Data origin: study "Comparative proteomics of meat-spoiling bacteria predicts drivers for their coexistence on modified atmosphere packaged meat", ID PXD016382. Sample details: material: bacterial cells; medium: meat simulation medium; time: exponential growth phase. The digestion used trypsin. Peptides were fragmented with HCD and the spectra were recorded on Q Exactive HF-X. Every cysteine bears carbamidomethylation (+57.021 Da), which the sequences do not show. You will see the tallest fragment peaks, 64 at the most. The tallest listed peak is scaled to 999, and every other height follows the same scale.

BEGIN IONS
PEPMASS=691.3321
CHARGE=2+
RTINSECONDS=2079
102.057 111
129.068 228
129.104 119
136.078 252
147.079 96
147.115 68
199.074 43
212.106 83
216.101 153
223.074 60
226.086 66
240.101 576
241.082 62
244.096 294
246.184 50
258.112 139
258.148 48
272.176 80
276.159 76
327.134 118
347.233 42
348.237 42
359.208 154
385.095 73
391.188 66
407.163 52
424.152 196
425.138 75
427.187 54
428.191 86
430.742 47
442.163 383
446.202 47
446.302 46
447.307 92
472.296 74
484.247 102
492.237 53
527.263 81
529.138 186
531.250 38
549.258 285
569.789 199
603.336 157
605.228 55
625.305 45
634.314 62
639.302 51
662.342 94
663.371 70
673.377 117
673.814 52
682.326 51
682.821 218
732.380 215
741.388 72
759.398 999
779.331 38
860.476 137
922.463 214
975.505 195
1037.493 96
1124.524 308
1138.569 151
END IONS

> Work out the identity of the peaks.
y2 +PR = 272.176; y3 +S = 359.208; y4 +L = 472.296; y5 +M = 603.336; y6 +E = 732.380; y7 +K = 860.476; y7 2+ = 430.742; y8 +D = 975.505; y9 +Y = 1138.569; y9 2+ = 569.789; y10 2+ +E = 634.314; b2 +NE = 244.096; b3 +Y = 407.163; b6 +DKE = 779.331; y10-H2O 2+ = 625.305; b2-H2O = 226.086; a2 = 216.101; precursor-H2O 2+ = 682.326; precursor-NH3 2+ = 682.821; Imm-E = 102.057; Imm-Y = 136.078

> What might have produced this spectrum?
NEYDKEMLSPR
Probability: 99%
Could also be: n/a
Another precursor seems to contribute: EQSDYPLGTDEK (2+, m/z 691.31): y1 = 147.115; b2 = 258.112; y2 = 276.159; y3 = 391.188; y4 = 492.237; y5 = 549.258; y6 = 662.342; y7 = 759.398; y8 = 922.463; y9 = 1037.493; y10 = 1124.524